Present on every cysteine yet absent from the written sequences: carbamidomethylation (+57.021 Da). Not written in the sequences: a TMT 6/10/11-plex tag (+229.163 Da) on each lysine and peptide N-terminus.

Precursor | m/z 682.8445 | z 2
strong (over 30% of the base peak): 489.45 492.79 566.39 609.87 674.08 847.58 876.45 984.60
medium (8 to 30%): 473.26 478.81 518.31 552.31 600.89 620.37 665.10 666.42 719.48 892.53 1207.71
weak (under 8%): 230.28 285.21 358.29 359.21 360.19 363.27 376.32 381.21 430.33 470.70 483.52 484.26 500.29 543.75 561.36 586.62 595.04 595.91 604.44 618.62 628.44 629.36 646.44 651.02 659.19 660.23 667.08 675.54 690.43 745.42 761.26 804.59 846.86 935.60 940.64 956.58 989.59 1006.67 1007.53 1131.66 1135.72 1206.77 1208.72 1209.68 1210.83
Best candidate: QDFVQHFSQ
ID confidence: 99%
Also possible: n/a
Elemental formula: C59[13C]4H90N15[15N]O18
Calculated monoisotopic mass: 1363.6724 Da
Mass error: +1.5 ppm
Explained intensity: 66%
Organism: Homo sapiens
Measured neutral mass: 1363.674 Da
Termini: one end was not made by the enzyme
Residues the ladder does not order: none
Peak identities: 358.29 is b1, 363.27 is y3-H2O, 381.21 is y3, 473.26 is b2, 492.79 is b6++, 500.29 is y4-H2O, 518.31 is y4, 566.39 is b7++, 600.89 is b8-H2O++, 609.87 is b8++, 620.37 is b3, 628.44 is y5-H2O, 629.36 is y5-NH3, 646.44 is y5, 674.08 is prec-H2O++, 719.48 is b4, 745.42 is y6, 847.58 is b5, 892.53 is y7, 956.58 is a6, 984.60 is b6, 989.59 is y8-H2O, 1131.66 is b7

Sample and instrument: organism=Homo sapiens. The proteins were cleaved with trypsin. The measurements used Orbitrap Fusion Lumos as the mass spectrometer and CID for fragmentation. Fragments were measured at unit resolution, so match them within 0.5 m/z.